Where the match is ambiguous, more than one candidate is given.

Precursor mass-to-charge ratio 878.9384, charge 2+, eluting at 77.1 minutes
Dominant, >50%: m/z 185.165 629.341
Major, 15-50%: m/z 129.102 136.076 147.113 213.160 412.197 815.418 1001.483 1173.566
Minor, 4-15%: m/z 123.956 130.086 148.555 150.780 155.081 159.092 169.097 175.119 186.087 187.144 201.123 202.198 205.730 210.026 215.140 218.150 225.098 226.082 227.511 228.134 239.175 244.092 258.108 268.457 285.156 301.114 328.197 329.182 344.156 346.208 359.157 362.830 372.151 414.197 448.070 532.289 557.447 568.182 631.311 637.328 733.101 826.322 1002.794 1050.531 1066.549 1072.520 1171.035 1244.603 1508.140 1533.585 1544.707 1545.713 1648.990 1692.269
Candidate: VIGGADATAGEWPWQAK (very strong)
Chemical formula: C80H117N21O24 | Calculated monoisotopic mass: 1755.8580 Da | Intensity explained: 69% | Cleavages seen: 11 of 16 | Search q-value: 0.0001 | Neutral mass: 1755.862 Da
Fragment matches: 147.113 y1, 218.150 y2, 346.208 y3, 532.289 y4, 629.341 y5, 815.418 y6, 1001.483 y8, 1072.520 y9, 1173.566 y10, 1244.603 y11, 1544.707 y15, 213.160 b2, 129.102 y1-H2O, 130.086 y1-NH3, 201.123 y2-NH3, 328.197 y3-H2O, 329.182 y3-NH3, 185.165 a2, 186.087 internal-GGA, 228.134 internal-IGG, 244.092 internal-GAD, 258.108 internal-ADA, 301.114 internal-GGAD, 359.157 internal-ADAT, 412.197 internal-PWQ, 159.092 imm. W, 1545.713 y15 iso1

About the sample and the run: Protease for the digest: trypsin. Instrument: Q Exactive.